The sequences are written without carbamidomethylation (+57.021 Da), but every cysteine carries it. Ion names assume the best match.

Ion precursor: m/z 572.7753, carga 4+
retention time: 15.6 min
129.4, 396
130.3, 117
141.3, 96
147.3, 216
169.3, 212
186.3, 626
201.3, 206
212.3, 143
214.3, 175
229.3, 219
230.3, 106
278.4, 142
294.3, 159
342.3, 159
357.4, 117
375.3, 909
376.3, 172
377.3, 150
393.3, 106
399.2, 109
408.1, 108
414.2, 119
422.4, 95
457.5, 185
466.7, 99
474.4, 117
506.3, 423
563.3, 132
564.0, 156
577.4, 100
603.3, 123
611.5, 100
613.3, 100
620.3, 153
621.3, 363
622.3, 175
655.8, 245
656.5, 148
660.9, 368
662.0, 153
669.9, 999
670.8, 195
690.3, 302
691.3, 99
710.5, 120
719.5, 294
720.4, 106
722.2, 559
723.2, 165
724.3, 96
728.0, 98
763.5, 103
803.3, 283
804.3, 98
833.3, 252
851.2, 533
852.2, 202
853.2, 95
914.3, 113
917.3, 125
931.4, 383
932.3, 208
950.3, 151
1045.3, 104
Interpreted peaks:
y1 +K 147.3
y2 +M 278.4
y3 +P 375.3
y4 +M 506.3
y5 +D 621.3
y6 +T 722.2
y7 +E 851.2
b2 +AN 186.3
b8 917.3
b11(2+) +KPP 620.3
b12(2+) +V 669.9
b13(2+) +V 719.5
y5-18 603.3
b11-18(2+) 611.5
b12-18(2+) 660.9
y3 M+1 376.3
y6 M+1 723.2
y7 M+1 852.2
Top hit: ANTKDEEEKPPVVETDMPMK
Estimated probability: 99%
PTMs: none
Calculated mass: 2287.0712 Da
Explained intensity: 47%
Bond coverage: 11 of 19
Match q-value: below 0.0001
Neutral mass: 2287.072 Da

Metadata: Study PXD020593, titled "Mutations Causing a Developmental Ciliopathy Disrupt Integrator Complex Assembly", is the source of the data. Species in the dataset: Drosophila melanogaster and Homo sapiens. Digestion enzyme: trypsin. Which instrument? Orbitrap Fusion. Fragments were measured at unit resolution, so match them within 0.5 m/z.